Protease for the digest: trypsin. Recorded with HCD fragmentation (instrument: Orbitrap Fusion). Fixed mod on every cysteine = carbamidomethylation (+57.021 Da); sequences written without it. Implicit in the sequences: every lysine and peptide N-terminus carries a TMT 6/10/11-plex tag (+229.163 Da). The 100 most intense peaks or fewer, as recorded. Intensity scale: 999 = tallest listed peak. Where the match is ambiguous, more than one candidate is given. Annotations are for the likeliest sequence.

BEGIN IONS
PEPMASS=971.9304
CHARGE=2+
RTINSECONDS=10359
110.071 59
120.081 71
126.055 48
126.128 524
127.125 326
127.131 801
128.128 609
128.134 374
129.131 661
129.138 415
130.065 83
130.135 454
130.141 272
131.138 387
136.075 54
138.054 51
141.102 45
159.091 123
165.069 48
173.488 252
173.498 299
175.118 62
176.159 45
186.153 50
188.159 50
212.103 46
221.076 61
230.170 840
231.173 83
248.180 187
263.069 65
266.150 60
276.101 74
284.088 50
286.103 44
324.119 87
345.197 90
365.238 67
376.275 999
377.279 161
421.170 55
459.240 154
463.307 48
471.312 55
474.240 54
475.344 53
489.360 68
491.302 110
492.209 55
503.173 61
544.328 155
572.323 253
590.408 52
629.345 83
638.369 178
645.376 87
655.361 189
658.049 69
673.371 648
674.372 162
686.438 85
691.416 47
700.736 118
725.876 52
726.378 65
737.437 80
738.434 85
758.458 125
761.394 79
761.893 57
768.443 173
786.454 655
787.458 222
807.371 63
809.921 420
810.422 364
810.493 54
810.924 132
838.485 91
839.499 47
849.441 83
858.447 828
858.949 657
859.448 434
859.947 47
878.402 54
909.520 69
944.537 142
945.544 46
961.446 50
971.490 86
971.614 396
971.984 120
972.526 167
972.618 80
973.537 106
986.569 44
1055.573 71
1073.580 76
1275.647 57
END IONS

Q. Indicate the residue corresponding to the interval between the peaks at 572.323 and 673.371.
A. For a gap of 101.048, the match is threonine (T), with residue mass 101.048.

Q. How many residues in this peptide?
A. The peptide is 15 residues long.

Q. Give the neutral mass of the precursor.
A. Mass (neutral) 1941.846 Da, computed as (m/z − 1.00728) × 2.

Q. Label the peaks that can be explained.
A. 221.076 y2 | 345.197 b1 | 459.240 b2 | 572.323 b3 | 673.371 b4 | 786.454 b5 | 1073.580 b7 | 1275.647 b9 | 503.173 y5-H2O | 655.361 b4-H2O | 768.443 b5-H2O | 1055.573 b7-H2O | 544.328 a3 | 645.376 a4 | 758.458 a5 | 159.091 imm W | 230.170 whole tag | 126.128 reporter ion | 127.125 reporter ion | 127.131 reporter ion | 128.128 reporter ion | 128.134 reporter ion | 129.131 reporter ion | 129.138 reporter ion | 130.135 reporter ion | 130.141 reporter ion | 131.138 reporter ion | 231.173 whole tag 13C | 674.372 b4 13C | 787.458 b5 13C

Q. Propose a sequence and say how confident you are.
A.
1. DNLTLWTSDM[Oxidation]QGDDS: 99%

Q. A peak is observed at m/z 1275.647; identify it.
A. mz=1275.647; ion=b9; description=the first 9 residues (DNLTLWTSD), charge 1+

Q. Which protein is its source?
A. 14-3-3 protein epsilon (A0A8D1V632), residues 407 to 421; number of other genes with the same peptide: 2.